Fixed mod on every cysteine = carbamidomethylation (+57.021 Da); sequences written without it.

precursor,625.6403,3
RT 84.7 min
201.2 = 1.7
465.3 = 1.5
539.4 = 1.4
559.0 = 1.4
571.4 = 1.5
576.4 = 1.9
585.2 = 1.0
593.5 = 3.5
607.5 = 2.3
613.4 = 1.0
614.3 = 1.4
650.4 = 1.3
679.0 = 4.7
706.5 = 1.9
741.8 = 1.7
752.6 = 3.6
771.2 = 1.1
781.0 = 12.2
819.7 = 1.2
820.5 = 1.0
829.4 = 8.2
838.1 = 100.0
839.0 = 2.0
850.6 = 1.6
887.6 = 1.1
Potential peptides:
1. TVNGFGIDHDILQASCK [99%]
Formula: C80H127N23O27S
Calculated mass: 1873.8992 Da
Share of listed intensity explained: 77%
Bond coverage: 5 of 16
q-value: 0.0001
Source protein: 2-isopropylmalate synthase (leuA, A6QIQ3)
Order not fixed by the main ion series: T1-V2, G6-L12, Q13-K17
Annotated peaks:
593.5 y5
679.0 y12^2
752.6 y13^2
781.0 y14^2
838.1 y15^2

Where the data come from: The biological source of the sample is Staphylococcus aureus subsp. aureus str. Newman. Enzymatic digestion was performed using trypsin. Fragmentation method: CID. Low-resolution MS/MS; allow 0.5 m/z on fragment masses.